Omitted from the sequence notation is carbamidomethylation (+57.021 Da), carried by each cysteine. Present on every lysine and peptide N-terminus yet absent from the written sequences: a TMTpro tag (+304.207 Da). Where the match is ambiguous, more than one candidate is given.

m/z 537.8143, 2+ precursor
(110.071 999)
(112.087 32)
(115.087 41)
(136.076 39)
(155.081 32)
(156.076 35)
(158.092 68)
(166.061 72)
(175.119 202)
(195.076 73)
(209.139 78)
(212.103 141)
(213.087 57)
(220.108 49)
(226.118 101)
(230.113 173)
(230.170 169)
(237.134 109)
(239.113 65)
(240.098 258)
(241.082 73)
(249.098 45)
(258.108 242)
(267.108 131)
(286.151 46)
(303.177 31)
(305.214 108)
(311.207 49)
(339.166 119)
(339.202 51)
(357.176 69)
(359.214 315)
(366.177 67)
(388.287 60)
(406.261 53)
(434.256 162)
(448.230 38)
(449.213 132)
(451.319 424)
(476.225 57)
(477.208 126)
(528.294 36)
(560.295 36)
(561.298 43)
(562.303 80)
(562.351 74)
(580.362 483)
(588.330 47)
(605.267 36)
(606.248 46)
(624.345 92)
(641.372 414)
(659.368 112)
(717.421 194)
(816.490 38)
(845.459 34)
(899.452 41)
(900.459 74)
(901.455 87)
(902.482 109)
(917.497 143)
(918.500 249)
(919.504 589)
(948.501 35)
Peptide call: EPGALGAR
How sure: 0.90
Modified residues: only the fixed ones; Elemental formula: C40[13C]7H80N12[15N]2O14; Theoretical neutral mass: 1073.6154 Da; Share of listed intensity explained: 17%; Observed mass: 1073.614 Da
Marked peaks:
641.372: y7
175.119: y1
434.256: b1
659.368: b4
305.214: intact tag
624.345: y7-NH3
158.092: y1-NH3
406.261: a1
588.330: b3
286.151: y3-NH3
112.087: immonium R-NH3
303.177: y3

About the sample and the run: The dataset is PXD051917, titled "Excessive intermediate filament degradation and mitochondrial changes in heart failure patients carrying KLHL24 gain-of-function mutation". Biological source: Homo sapiens. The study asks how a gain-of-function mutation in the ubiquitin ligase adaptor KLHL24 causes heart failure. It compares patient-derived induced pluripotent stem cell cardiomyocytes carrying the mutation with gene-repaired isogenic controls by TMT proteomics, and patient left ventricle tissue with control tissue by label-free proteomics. Proteolytic enzyme: trypsin. Spectra were recorded on Orbitrap Exploris 480 using HCD fragmentation.